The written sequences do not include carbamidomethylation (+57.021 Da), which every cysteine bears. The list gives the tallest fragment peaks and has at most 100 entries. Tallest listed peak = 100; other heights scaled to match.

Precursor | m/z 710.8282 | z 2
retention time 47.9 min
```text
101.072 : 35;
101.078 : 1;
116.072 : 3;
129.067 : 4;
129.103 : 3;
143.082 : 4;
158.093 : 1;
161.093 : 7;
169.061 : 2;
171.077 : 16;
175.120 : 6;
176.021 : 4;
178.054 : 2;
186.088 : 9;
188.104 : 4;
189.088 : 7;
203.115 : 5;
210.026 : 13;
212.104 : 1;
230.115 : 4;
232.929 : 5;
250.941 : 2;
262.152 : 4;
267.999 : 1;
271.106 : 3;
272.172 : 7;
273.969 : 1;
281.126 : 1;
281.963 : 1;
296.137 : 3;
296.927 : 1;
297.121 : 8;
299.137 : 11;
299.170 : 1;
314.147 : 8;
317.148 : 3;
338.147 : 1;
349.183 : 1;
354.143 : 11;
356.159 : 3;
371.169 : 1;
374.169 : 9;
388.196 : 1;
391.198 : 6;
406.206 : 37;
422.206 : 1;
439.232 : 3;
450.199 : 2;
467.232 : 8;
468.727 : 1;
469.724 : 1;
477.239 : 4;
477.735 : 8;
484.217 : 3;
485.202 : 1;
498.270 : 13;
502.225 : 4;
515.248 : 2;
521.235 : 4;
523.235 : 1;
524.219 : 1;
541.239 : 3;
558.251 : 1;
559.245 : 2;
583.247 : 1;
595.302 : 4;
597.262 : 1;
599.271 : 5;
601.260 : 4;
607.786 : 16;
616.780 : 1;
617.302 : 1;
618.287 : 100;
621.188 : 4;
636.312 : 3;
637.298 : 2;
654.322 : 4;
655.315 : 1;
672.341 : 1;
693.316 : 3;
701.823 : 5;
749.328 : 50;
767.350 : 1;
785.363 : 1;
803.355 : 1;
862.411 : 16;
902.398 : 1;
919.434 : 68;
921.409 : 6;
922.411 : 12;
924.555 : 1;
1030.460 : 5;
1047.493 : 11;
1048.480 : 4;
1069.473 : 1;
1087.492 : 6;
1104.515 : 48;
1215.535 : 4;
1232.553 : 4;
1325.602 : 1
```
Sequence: STQGQGLMPDGSSR (0.99)
Mods: none
Chemical formula: C55H93N19O23S
Mass error: +0.4 ppm
Bond coverage: 12 of 13
Order not shown by the fragments: S1-T2
Assigned peaks: 175.120 = y1 +R | 262.152 = y2 +S | 349.183 = y3 +S | 406.206 = y4 +G | 521.235 = y5 +D | 618.287 = y6 +P | 749.328 = y7 +M | 862.411 = y8 +L | 919.434 = y9 +G | 1047.493 = y10 +Q | 1104.515 = y11 +G | 189.088 = b2 +ST | 317.148 = b3 +Q | 374.169 = b4 +G | 502.225 = b5 +Q | 559.245 = b6 +G | 672.341 = b7 +L | 158.093 = y1-NH3 | 388.196 = y4-H2O | 601.260 = y6-NH3 | 902.398 = y9-NH3 | 1030.460 = y10-NH3 | 515.248 = y10-H2O^2 | 1087.492 = y11-NH3 | 1215.535 = y12-NH3 | 607.786 = y12-H2O^2 | 171.077 = b2-H2O | 299.137 = b3-H2O | 356.159 = b4-H2O | 484.217 = b5-H2O | 485.202 = b5-NH3 | 541.239 = b6-H2O | 654.322 = b7-H2O | 655.315 = b7-NH3 | 785.363 = b8-H2O | 161.093 = a2 | 701.823 = parent-H2O^2 | 186.088 = int QG | 212.104 = int TQ-H2O | 230.115 = int TQ | 299.170 = int QGL | 314.147 = int QGQ | 371.169 = int QGQG | 101.072 = immonium Q

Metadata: Digestion was done with trypsin. Measured on Q Exactive.